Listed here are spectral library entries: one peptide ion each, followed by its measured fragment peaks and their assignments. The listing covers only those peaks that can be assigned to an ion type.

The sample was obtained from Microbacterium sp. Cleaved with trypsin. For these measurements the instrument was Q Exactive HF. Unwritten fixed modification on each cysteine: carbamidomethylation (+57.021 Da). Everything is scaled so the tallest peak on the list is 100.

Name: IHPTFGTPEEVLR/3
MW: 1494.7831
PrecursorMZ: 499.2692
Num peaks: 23
110.072 96 immonium H
112.088 5 immonium R-NH3
120.081 68 immonium F
158.093 9 y1-NH3
171.113 32 internal PT-CO
175.119 93 y1
181.097 22 internal PT-H2O
199.108 68 internal PT
223.155 20 a2
227.103 39 internal PE
235.121 16 internal HP
251.150 100 b2
288.204 9 y2
371.709 6 y6 2+
387.270 31 y3
403.198 9 internal PTFG
516.314 74 y4
627.345 9 y5-H2O
645.358 71 y5
653.341 20 b6
736.384 8 b7-H2O
742.411 76 y6
754.384 7 b7
Confidence: very high

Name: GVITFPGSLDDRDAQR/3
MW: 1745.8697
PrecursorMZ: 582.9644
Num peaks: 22
129.102 100 a2
155.082 6 internal PG
157.097 28 b2
175.119 38 y1
185.165 19 internal VI-CO
187.144 26 internal IT-CO
197.128 15 internal IT-H2O
213.160 3 internal VI
215.139 28 internal IT
224.103 4 internal PGS-H2O
242.113 4 internal PGS
258.145 6 internal GSL
270.181 12 b3
353.218 10 b4-H2O
371.229 5 b4
374.215 44 y3
470.222 6 internal PGSLD
489.240 4 y4
615.293 5 y11 2+
645.341 4 y5
760.368 6 y6
1115.498 4 y10-NH3
Confidence: very high